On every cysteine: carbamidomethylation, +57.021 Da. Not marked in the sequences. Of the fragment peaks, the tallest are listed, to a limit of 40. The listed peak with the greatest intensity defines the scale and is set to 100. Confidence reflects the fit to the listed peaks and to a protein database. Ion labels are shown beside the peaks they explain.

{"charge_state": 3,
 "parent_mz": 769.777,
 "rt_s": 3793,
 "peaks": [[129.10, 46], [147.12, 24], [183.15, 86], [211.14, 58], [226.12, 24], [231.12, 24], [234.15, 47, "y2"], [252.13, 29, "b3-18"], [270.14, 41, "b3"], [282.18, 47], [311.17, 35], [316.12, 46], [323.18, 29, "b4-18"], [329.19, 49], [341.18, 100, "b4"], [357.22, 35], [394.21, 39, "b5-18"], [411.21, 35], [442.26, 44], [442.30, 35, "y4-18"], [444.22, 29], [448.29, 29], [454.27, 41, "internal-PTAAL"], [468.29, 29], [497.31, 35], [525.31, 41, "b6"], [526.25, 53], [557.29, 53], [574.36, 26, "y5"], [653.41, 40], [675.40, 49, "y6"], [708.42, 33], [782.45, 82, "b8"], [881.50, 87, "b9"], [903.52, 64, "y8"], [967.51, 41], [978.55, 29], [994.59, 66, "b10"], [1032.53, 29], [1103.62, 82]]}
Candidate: APTAALKEVLPLAEDITNILSK
Confidence in the match: strong, 90%
PTMs: none
Calculated monoisotopic mass: 2306.3097 Da
Explained intensity: 43%
Protein match: Vitamin D-binding protein (GC, P53789)
Location: 243-264
Neutral mass: 2306.309 Da

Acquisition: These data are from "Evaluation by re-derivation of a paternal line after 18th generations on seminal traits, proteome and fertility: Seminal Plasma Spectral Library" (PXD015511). Taxonomy: Oryctolagus cuniculus. Recorded for this sample: strain: paternal line R; material: seminal plasma; extract: 1D SDS-PAGE gel slices, in-gel trypsin digest. Digestion enzyme: trypsin. These spectra were measured on TripleTOF 5600.